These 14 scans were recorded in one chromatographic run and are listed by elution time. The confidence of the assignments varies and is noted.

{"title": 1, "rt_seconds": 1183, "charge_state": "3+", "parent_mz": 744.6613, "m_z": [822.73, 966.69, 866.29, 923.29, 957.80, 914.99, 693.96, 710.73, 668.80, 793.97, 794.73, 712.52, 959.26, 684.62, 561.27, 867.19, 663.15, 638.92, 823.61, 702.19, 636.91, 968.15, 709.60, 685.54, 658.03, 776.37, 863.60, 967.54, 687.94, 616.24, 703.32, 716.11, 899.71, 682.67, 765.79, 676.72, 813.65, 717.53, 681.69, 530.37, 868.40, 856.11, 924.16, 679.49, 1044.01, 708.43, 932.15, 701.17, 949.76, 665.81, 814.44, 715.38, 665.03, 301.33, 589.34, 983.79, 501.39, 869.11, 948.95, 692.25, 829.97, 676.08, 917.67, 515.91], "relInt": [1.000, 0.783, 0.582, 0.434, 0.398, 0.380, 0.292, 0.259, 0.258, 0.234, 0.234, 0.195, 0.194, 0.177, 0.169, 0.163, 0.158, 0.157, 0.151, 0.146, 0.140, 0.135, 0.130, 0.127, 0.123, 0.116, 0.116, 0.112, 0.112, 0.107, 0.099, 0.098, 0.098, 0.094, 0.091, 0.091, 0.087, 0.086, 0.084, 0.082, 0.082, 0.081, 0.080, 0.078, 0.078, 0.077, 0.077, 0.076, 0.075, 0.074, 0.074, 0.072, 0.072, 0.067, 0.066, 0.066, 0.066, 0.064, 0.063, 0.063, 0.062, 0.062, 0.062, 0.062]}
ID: S(+27.99)NASNSGGGGTGHHDGVSHAAAAGK, 45%; (+27.99)-SNASNSGGGGTGHHDGVSHAAAAGK, 35%; SNAS(+27.99)NSGGGGTGHHDGVSHAAAAGK, 5%
These differ only in where the modification sits.
Identified fragments for the first candidate:
y12²⁺ or a6 561.27
b6 589.34
y14²⁺ 658.03
b15²⁺ 682.67
y15²⁺ 708.43
y8 712.52
y17²⁺ 765.79
y18²⁺ 793.97
y19²⁺ 822.73
y20²⁺ 866.29
y21²⁺ 923.29
y22²⁺ 966.69

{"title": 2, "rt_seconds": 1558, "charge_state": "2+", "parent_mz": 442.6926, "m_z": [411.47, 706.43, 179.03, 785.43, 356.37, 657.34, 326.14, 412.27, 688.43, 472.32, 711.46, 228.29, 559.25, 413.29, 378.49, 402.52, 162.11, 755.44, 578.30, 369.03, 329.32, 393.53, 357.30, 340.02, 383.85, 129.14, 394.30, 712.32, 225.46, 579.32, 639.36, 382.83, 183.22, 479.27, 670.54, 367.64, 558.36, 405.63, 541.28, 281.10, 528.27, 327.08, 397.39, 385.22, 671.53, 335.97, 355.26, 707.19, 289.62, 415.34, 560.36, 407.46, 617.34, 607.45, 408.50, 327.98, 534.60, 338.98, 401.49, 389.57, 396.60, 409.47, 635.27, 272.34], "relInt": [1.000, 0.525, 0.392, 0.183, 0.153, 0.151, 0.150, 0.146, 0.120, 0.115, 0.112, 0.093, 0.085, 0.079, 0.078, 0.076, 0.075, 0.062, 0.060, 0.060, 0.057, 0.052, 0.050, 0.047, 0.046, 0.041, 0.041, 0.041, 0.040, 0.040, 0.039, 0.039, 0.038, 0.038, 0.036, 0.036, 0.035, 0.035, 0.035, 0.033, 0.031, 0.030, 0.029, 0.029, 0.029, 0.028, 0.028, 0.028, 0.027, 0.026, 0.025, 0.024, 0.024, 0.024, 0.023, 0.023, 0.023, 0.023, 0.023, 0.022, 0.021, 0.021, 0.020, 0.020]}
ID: VKEDSFC(+57.02), 99%
Identified fragments:
y1 179.03
b2 228.29
y2 326.14
a3 329.32
b3 357.30
b4 472.32
y4 528.27
b5-H2O 541.28
b5 559.25
b5 M+1 560.36
y5-H2O 639.36
y5 657.34
b6-H2O 688.43
b6 706.43
y6 785.43

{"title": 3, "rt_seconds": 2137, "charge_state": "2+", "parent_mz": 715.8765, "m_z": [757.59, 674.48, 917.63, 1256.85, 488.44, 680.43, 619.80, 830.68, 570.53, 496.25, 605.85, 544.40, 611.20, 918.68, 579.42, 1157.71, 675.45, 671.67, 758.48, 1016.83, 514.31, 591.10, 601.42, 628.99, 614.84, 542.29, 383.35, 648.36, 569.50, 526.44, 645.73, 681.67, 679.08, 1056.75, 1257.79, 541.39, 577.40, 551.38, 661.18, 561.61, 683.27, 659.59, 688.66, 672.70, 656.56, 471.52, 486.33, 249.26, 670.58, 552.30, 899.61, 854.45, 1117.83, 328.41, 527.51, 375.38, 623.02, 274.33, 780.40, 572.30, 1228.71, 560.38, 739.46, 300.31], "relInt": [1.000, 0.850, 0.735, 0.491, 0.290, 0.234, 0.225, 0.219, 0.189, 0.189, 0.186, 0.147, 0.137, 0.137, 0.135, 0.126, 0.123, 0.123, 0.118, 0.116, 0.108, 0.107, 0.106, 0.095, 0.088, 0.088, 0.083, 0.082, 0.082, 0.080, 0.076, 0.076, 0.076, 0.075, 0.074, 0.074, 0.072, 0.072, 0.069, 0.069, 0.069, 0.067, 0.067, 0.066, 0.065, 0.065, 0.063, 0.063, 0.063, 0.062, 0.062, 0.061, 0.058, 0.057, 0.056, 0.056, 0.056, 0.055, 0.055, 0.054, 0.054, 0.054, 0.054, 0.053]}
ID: none found

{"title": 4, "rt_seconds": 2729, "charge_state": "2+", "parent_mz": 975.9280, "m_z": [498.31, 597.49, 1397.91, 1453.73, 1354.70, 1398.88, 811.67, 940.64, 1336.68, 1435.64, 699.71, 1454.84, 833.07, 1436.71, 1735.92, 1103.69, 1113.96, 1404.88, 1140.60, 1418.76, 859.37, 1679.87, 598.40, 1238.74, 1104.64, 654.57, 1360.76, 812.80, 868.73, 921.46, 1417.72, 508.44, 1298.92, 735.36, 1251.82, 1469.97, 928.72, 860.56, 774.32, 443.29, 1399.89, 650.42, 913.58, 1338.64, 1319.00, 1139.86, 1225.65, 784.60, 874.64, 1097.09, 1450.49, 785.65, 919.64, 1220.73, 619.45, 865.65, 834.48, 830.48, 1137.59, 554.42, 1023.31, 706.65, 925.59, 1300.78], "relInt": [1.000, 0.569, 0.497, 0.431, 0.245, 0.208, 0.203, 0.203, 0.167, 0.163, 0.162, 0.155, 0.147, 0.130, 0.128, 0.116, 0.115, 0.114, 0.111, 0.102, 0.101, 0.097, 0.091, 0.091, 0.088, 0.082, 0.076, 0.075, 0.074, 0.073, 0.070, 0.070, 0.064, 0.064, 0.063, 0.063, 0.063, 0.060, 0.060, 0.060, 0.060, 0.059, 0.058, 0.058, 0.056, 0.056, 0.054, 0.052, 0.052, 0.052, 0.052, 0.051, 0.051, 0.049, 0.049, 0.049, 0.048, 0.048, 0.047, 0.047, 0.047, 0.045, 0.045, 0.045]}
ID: SQTTED(+57.02)EYEDVVPEPR, 35%; SQTTEDE(+57.02)YEDVVPEPR, 30%; SQTTE(+57.02)DEYEDVVPEPR, 5%
These differ only in where the modification sits.
Identified fragments for the first candidate:
y4 498.31
y5 597.49
y5 M+1 598.40
y7 811.67
y7 M+1 812.80
b7-H2O 830.48
y14²⁺ 868.73
y8 940.64
y9 1103.69
y9 M+1 1104.64
b9 1140.60
b11-H2O 1336.68
b11 1354.70
y11 1404.88
b12-H2O 1435.64
b12 1453.73
b12 M+1 1454.84
b14 1679.87
y14 1735.92

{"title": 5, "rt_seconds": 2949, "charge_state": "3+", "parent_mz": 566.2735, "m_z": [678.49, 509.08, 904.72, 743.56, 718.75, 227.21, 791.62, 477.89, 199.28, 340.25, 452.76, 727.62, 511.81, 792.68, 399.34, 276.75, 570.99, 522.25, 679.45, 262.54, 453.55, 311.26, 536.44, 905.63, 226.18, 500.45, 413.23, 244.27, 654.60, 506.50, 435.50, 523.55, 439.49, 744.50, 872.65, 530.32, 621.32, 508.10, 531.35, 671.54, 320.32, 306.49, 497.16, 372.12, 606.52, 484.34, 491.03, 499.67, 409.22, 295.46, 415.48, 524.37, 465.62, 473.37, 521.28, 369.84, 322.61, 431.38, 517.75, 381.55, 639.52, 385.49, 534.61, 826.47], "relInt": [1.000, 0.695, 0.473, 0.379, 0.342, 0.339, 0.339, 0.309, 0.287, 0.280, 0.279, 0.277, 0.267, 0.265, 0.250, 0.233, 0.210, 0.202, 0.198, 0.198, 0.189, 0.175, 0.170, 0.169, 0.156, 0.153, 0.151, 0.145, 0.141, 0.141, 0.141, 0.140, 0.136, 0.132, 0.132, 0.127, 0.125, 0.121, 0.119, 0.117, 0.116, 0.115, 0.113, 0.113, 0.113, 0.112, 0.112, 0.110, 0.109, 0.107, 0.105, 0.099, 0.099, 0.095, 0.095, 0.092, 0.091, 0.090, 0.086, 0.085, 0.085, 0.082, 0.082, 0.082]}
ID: (+57.02)-RGGSHSWEGEANKPK, 35%; RGGSH(+57.02)SWEGEANKPK, 35%
These differ only in where the modification sits.
Identified fragments for the first candidate:
y2-H2O 226.18
y2 244.27
b5²⁺ 276.75
b6²⁺ 320.32
y3 or y7²⁺ 372.12
b7²⁺ 413.23
b8²⁺ 477.89
b9²⁺ 506.50
b10²⁺ 570.99
b11²⁺ 606.52
b6-H2O 621.32
b13²⁺ 727.62
y7 743.56
y7 M+1 744.50

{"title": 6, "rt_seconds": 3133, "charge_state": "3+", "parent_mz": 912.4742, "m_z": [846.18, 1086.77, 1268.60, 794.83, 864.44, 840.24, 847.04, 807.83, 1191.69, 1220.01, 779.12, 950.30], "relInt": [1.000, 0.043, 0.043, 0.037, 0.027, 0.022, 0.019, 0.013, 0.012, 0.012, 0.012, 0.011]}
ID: SLPGPIGSQGDIGPP(+15.99)GEQGPPGLPGKPGR, 10%; SLPGPIGSQGDIGPPGEQGPP(+15.99)GLPGKPGR, 10%; SLPGPIGSQGDIGPPGEQGPPGLP(+15.99)GKPGR, 10%; SLPGPIGSQGDIGPPGEQGPPGLPGKP(+15.99)GR, 10%
These differ only in where the modification sits.
Identified fragments for the first candidate:
y25³⁺ 794.83
y27³⁺ 846.18
y18²⁺ 864.44
y27²⁺ 1268.60

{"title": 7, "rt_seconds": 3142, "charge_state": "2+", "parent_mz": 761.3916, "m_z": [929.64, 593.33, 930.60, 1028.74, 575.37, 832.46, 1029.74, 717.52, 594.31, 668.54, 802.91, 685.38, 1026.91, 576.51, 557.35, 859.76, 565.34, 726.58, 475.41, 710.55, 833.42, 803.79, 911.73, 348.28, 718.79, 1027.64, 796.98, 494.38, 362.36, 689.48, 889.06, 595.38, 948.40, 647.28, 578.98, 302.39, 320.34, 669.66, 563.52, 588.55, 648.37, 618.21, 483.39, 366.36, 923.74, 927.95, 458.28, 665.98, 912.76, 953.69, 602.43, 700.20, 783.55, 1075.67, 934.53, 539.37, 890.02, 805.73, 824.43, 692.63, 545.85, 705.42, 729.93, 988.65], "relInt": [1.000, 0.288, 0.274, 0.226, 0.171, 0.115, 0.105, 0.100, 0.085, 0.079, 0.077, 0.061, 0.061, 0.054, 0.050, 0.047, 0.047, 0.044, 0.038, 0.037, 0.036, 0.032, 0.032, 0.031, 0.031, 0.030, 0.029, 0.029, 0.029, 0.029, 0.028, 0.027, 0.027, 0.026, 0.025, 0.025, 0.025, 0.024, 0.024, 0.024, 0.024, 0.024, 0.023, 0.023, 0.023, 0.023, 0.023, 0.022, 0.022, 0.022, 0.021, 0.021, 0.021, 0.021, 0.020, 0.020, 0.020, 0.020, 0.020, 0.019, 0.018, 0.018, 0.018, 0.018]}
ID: (+27.99)-SSYKVPDEILSQK, 30%; S(+27.99)SYKVPDEILSQK, 30%; SS(+27.99)YKVPDEILSQK, 30%
These differ only in where the modification sits.
Identified fragments for the first candidate:
b3-H2O 348.28
y3 362.36
b3 366.36
y4 475.41
b4 494.38
a5 565.34
b5-H2O 575.37
y5 588.55
b5 593.33
b5 M+1 594.31
y6 717.52
y7 832.46
y7 M+1 833.42
y8 929.64
y8 M+1 930.60
b8 934.53
y9 1028.74
y9 M+1 1029.74

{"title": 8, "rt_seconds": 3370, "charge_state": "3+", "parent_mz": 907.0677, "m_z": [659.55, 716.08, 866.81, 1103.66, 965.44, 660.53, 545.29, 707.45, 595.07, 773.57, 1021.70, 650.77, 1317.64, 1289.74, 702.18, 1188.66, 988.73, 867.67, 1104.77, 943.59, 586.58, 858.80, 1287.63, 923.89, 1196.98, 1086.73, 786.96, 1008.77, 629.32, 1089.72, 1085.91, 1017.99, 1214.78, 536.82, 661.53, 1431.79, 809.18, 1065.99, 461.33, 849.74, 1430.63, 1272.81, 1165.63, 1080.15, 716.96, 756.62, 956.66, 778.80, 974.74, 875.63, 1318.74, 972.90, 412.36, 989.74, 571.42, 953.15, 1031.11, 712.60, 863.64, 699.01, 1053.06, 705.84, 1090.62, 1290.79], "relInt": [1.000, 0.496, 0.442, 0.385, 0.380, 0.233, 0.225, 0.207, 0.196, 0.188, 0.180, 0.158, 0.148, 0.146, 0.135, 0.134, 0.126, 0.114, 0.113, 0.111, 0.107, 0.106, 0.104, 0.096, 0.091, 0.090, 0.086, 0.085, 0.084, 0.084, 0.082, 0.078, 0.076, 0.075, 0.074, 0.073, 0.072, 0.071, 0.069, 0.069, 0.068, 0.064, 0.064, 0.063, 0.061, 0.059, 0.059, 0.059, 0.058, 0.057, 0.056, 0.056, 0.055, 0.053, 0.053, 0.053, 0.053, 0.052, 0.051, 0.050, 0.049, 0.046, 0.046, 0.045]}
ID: (+27.99)-GGNANEDHHEVELWDNTIAQNAEK, 45%
Identified fragments:
b8²⁺ 412.36
y4 461.33
b10²⁺ 545.29
b11²⁺ 595.07
b12²⁺ 659.55
y12²⁺ 702.18
b13²⁺ 716.08
y7 773.57
b14²⁺ 809.18
b23³⁺ 858.80
b15²⁺ 866.81
y9 988.73
y9 M+1 989.74
y17-H2O²⁺ 1008.77
b18-H2O²⁺ 1021.70
y10-NH3 1086.73
y10 1103.66
y10 M+1 1104.77
b11 1188.66
y20²⁺ 1196.98
y11-NH3 1272.81
y11 1289.74
y11 M+1 1290.79
b12 1317.64
b12 M+1 1318.74
b13 1430.63
b13 M+1 1431.79

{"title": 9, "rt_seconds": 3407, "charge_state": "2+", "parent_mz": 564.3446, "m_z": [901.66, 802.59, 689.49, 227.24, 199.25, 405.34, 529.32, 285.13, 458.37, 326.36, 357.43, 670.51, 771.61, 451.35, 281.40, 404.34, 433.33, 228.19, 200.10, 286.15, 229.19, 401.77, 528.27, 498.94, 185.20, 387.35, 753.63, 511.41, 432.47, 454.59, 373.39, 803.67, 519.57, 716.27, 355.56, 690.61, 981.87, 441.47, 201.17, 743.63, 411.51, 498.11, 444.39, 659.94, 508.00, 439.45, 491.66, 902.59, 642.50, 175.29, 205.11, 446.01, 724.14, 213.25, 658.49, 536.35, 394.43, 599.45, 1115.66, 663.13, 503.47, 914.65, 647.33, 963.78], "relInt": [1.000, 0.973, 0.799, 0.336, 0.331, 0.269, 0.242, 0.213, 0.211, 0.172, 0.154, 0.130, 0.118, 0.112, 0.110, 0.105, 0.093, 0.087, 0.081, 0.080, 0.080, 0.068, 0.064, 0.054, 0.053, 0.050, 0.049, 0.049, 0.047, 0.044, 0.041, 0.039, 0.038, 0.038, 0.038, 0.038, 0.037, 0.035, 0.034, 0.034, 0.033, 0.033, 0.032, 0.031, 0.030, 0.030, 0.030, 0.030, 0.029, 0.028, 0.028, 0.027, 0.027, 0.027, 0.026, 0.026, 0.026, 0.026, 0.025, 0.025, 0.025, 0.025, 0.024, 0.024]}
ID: LLVIC(+57.02)ATPIK, 99%
Identified fragments:
a2 199.25
b2 227.24
b3 326.36
y3 357.43
a4 411.51
b4 439.45
y4-NH3 441.47
y8²⁺ 451.35
y4 458.37
y9²⁺ 508.00
y5-H2O 511.41
y5 529.32
b5 599.45
a6 642.50
b6 670.51
y6 689.49
y6 M+1 690.61
b7-H2O 753.63
b7 771.61
y7 802.59
y7 M+1 803.67
y8 901.66
y8 M+1 902.59

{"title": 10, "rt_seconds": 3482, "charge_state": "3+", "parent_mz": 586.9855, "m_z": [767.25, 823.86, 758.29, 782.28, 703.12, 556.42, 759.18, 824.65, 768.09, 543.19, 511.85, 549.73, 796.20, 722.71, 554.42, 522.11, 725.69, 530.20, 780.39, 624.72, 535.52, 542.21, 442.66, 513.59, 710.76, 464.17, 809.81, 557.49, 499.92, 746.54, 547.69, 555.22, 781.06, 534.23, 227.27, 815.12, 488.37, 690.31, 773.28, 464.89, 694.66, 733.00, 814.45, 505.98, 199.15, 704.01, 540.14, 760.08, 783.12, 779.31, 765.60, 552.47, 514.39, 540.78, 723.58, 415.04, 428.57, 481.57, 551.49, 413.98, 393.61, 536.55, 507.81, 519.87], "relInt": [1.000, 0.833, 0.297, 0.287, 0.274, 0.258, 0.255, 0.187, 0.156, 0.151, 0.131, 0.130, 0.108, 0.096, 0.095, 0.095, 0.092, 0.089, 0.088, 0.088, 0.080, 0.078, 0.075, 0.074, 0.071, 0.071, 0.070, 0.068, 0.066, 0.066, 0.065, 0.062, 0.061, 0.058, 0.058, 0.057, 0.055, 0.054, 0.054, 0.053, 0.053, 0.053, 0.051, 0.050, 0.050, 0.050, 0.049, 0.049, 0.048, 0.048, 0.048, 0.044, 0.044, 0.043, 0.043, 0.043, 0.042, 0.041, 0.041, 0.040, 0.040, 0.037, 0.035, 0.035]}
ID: no peptide assigned

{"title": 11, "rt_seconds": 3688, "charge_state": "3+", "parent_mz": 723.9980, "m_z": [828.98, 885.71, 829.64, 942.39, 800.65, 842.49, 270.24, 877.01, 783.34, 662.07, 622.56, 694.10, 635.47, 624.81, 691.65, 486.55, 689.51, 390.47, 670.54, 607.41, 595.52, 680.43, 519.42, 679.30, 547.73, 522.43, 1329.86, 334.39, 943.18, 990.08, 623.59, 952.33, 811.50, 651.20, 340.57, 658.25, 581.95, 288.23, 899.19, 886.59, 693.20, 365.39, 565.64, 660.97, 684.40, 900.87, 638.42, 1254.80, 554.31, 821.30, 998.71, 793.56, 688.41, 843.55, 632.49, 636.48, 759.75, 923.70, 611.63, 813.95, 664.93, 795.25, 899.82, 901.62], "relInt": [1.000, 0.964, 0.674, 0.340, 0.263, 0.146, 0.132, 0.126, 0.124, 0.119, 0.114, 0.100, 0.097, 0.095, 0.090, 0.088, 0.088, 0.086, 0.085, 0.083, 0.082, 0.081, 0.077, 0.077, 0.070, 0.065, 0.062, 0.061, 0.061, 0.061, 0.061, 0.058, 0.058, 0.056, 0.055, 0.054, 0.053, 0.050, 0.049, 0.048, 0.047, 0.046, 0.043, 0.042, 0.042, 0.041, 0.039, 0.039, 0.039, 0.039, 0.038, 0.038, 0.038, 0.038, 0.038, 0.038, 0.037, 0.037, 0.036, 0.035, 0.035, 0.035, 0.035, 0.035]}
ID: SSLLLGEAEHSFGYC(+57.02)E(+57.02)TGR, 55%
Identified fragments:
b3-H2O 270.24
b3 288.23
a5 486.55
y16-H2O³⁺ 622.56
b13²⁺ 664.93
y5 679.30
y11-H2O²⁺ 691.65
y13²⁺ 800.65
y14²⁺ 828.98
y6 842.49
y6 M+1 843.55
y15²⁺ 885.71
y16²⁺ 942.39

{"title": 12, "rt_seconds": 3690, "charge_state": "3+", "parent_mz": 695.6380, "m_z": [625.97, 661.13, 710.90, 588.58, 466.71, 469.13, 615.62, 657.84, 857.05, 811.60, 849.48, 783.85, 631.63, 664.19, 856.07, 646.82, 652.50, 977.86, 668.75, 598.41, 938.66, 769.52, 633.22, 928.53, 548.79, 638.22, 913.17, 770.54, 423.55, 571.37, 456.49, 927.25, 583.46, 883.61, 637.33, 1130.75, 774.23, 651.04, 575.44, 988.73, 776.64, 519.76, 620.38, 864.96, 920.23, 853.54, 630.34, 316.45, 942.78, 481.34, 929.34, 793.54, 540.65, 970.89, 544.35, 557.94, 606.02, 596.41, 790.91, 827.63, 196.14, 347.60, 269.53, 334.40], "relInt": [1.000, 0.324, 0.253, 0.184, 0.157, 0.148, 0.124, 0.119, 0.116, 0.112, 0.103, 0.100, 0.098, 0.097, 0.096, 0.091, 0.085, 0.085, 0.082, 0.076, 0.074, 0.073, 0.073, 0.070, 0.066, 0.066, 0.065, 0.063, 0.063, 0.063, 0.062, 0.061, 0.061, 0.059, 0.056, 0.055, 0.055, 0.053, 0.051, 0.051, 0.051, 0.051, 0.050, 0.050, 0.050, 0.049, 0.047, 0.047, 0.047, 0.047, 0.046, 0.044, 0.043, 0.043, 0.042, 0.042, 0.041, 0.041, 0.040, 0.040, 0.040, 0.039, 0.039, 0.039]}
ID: not identified

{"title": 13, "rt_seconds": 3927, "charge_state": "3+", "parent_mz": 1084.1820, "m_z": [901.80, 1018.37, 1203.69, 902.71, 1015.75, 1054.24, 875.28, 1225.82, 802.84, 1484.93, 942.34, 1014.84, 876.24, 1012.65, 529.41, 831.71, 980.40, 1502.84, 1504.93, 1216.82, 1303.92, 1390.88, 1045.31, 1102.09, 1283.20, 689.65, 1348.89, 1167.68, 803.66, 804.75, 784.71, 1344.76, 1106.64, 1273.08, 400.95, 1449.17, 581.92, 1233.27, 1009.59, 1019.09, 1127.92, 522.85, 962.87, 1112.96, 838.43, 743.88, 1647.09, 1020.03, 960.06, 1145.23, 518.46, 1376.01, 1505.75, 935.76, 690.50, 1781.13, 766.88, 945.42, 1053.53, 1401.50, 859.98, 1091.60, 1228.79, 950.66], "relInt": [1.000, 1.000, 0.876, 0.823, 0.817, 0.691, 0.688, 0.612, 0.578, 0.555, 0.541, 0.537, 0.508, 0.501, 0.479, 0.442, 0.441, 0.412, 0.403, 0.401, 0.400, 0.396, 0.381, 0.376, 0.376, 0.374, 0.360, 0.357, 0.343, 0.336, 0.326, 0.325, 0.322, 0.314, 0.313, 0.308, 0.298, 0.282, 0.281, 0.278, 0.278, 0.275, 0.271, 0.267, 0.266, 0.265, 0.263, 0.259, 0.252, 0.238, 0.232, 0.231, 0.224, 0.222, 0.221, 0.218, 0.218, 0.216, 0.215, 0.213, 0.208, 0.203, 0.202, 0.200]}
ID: EAPEEARPDNYMVSN(+0.98)GTNM(+15.99)LLVIC(+57.02)ATPIK, 65%; EAPEEARPDNYMVSNGTN(+0.98)M(+15.99)LLVIC(+57.02)ATPIK, 15%
Identified fragments for the first candidate:
y5 529.41
y6 689.65
y6 M+1 690.50
y7 802.84
y7 M+1 803.66
y15²⁺ 831.71
y16²⁺ 875.28
y8 901.80
y25³⁺ 942.34
y9 1014.84
b10-H2O 1091.60
y10 1127.92
b13 1502.84

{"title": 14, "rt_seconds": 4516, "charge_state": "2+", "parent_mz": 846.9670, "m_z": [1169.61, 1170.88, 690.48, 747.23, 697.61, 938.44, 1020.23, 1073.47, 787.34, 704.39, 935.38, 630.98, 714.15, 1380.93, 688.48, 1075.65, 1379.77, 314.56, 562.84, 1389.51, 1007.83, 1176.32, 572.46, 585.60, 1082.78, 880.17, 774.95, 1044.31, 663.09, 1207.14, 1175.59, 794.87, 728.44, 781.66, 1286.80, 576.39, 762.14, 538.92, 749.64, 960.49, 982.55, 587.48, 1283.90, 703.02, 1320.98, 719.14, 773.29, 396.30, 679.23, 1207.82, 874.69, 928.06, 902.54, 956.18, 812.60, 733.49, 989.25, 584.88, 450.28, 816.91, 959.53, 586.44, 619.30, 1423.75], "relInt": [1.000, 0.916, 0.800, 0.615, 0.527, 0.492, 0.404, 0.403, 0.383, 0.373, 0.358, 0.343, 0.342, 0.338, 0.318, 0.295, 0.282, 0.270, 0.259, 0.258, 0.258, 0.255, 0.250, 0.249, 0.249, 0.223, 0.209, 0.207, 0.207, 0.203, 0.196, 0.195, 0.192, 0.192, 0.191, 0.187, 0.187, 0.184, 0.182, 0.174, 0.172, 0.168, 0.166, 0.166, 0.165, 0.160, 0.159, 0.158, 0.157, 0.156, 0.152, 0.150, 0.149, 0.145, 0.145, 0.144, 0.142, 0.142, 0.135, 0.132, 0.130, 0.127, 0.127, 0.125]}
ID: SLLPLPIGTLPSYQGH, 30%
Identified fragments:
y11²⁺ 585.60
y6 688.48
y13²⁺ 690.48
y14²⁺ 747.23
b9-H2O 874.69
y8 902.54
y9 959.53
y11 1169.61
y13 1379.77

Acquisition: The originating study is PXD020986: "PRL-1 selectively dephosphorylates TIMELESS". Species: Drosophila melanogaster. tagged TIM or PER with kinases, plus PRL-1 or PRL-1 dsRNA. For digestion, trypsin was used. Mass spectrometer LTQ Orbitrap Elite, fragmentation CID. Fragment masses are of low resolution, good to about 0.5 m/z.